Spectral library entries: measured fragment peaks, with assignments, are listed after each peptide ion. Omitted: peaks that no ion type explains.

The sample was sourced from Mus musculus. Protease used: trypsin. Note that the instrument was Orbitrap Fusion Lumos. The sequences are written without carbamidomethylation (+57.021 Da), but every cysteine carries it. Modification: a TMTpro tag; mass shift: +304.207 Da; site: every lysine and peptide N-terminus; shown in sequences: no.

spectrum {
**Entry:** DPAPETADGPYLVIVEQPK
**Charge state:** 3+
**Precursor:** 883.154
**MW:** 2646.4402
m/z | intensité | attribution
136.075 | 25 | imm(Y)
155.081 | 9 | int. GP
185.164 | 7 | int. LV-28
213.160 | 8 | int. LV
226.119 | 6 | int. QP
227.102 | 7 | int. PE
233.128 | 25 | int. PY-28
261.123 | 9 | int. PY
305.214 | 32 | intact tag
374.207 | 8 | int. PYL
392.247 | 7 | a_1
420.241 | 40 | b_1
451.320 | 43 | y_1
514.214 | 6 | int. PETAD
548.373 | 100 | y_2
560.335 | 6 | a_3
571.236 | 7 | int. PETADG
588.331 | 80 | b_3
658.420 | 5 | y_3-18
659.404 | 8 | y_3-17
805.472 | 7 | y_4
814.426 | 18 | b_5
904.545 | 8 | y_5
915.473 | 7 | b_6
968.501 | 8 | b_7-18
986.509 | 12 | b_7
1101.537 | 25 | b_8
1140.547 | 9 | b_9-18
1158.559 | 51 | b_9
}
Assignment confidence: 0.99

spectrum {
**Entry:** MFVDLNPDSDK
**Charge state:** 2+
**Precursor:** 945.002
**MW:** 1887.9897
m/z | intensité | attribution
120.081 | 35 | imm(F)
305.214 | 54 | intact tag
362.170 | 10 | int. FVD
408.260 | 40 | a_1
436.255 | 78 | b_1
451.320 | 60 | y_1
555.329 | 7 | a_2
583.323 | 66 | b_2
653.379 | 34 | y_3
682.391 | 17 | b_3
797.417 | 100 | b_4
865.457 | 70 | y_5
882.505 | 6 | a_5
910.497 | 31 | b_5
996.552 | 7 | a_6
1024.545 | 30 | b_6
1092.585 | 9 | y_7
}
Assignment confidence: 0.99